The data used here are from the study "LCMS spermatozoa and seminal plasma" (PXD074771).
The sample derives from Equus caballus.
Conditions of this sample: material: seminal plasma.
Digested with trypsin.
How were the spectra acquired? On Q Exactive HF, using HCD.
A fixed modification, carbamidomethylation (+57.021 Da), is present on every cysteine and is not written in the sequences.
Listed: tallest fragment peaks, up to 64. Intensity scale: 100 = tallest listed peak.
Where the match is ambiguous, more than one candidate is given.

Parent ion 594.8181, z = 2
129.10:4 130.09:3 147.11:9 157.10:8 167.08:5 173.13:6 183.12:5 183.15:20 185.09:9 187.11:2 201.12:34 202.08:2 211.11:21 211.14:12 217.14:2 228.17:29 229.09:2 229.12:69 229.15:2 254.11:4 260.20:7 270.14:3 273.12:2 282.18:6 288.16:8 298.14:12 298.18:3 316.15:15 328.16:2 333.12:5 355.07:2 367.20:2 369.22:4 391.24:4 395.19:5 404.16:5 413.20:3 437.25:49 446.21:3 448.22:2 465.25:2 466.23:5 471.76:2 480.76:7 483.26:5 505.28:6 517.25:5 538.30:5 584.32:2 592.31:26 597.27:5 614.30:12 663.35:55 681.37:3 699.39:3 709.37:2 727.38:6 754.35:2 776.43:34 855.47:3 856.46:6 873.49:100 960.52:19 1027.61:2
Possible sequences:
* (fo)-TVSPLASNMLK, likely, 80%
* T(fo)VSPLASNMLK, unlikely, 5%
The doubt is over which residue is modified.
Peak assignments for the first candidate: 873.49 [y8+], 229.12 [b2+], 663.35 [y6+], 437.25 [y8++], 201.12 [a2+], 776.43 [y7+], 592.31 [y5+], 211.11 [b2-H2O+], 183.15 [internal PL-CO], 960.52 [y9+], 316.15 [b3+], 211.14 [internal PL], 298.14 [b3-H2O+], 614.30 [internal PLASNM], 147.11 [y1+], 185.09 [internal SP], 157.10 [internal SP-CO], 288.16 [a3+], 480.76 [y9++], 260.20 [y2+], 282.18 [internal PLA], 505.28 [y4+], 856.46 [y8-NH3+], 333.12 [internal SNM], 167.08 [internal SP-H2O], 404.16 [internal ASNM], 395.19 [b4-H2O+], 483.26 [internal PLASN], 391.24 [y3+], 369.22 [internal SPLA], 129.10 [y1-H2O+], 130.09 [y1-NH3+], 298.18 [internal SPL], 855.47 [y8-H2O+], 413.20 [b4+], 446.21 [internal SNML], 202.08 [internal SN], 187.11 [internal VS], 273.12 [internal ASN], 471.76 [y9-H2O++]